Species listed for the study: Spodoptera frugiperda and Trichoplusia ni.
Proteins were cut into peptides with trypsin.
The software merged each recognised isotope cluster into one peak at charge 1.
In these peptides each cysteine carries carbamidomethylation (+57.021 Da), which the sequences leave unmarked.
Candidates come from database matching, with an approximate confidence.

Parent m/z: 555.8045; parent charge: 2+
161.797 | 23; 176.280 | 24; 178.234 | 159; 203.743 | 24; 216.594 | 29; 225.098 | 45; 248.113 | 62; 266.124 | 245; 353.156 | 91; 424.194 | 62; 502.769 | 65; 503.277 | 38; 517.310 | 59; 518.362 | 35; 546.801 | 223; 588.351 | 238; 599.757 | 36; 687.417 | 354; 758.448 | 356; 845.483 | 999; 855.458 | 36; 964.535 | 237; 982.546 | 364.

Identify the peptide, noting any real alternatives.
AGHSAVAIQTR
Estimated confidence: 99%

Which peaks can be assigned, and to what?
internal-HS (225.098) | b3-H2O (248.113) | b3 (266.124) | b4 (353.156) | b5 (424.194) | y4 (517.310) | parent-H2O++ (546.801) | y5 (588.351) | y6 (687.417) | y7 (758.448) | y8 (845.483) | y9-H2O (964.535) | y9 (982.546)

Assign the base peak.
m/z 845.483 is assigned as y8, that is, the last 8 residues (SAVAIQTR), charge 1+.